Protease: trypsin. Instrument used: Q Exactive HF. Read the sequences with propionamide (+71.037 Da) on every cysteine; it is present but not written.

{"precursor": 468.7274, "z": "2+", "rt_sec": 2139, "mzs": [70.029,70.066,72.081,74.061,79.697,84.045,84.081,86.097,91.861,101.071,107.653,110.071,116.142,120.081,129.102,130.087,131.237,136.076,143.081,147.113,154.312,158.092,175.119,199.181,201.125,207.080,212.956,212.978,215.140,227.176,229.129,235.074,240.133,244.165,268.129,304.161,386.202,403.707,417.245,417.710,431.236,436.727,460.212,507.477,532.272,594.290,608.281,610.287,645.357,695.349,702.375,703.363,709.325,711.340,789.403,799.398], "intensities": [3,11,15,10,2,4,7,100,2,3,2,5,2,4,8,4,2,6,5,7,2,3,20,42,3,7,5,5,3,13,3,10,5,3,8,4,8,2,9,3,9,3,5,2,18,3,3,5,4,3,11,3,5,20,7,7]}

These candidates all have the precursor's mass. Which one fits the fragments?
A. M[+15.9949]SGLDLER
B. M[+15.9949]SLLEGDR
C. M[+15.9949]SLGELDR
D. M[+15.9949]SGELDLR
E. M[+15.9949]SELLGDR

A, i.e. M[+15.9949]SGLDLER.

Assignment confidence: 0.99
Peaks accounted for: 84.045 immonium E-H2O; 86.097 immonium L/I; 158.092 y1-NH3; 175.119 y1; 207.080 a2; 235.074 b2; 304.161 y2; 386.202 y7-H2O++; 417.245 y3; 436.727 prec-CH4SO++; 460.212 prec-NH3++; 532.272 y4; 645.357 y5; 702.375 y6; 789.403 y7